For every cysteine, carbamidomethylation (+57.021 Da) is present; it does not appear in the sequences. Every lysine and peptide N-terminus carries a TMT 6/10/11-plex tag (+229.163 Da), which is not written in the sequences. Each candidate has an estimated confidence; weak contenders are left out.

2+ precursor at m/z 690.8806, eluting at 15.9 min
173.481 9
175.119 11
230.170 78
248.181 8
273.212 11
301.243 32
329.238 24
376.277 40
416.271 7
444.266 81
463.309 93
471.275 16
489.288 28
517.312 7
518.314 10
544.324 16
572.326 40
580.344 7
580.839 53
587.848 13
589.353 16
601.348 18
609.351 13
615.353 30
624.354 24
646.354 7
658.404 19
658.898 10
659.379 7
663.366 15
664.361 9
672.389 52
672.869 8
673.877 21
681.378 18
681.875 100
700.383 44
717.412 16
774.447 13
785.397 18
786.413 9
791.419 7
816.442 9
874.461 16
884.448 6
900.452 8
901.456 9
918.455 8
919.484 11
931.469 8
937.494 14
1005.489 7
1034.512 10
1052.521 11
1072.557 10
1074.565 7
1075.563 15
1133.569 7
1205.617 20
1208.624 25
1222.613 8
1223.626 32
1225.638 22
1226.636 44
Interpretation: VDQQW[Dioxidation]SK
Estimated probability: 90%
Mods: dioxidation on W5
Elemental formula: C55[13C]8H99N13[15N]2O19
Mass error: +1.1 ppm
Matched intensity: 53%
Bond coverage: 6 of 6
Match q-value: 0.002
Observed mass: 1379.747 Da
Peaks accounted for: {"whole tag": 230.17, "a_1": 301.24, "b_1": 329.24, "y_1": 376.28, "a_2": 416.27, "b_2": 444.27, "y_2": 463.31, "a_3": 544.32, "b_3": 572.33, "y_3-18": 663.37, "a_4": 672.39, "y_3": 681.38, "precursor-18(2+)": 681.88, "b_4": 700.38, "y_4-18": 791.42, "b_5-18": 900.45, "b_5-18 M+1": 901.46, "b_5": 918.46, "y_5-18": 919.48, "y_5": 937.49, "b_6": 1005.49, "y_6-18": 1034.51, "y_6": 1052.52}

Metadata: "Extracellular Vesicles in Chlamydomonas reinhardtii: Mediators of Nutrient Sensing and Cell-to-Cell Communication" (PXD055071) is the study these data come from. This one is from Chlamydomonas reinhardtii. The sample: material: extracellular vesicles from culture medium. Digest: trypsin. Recorded with HCD fragmentation (instrument: Orbitrap Fusion).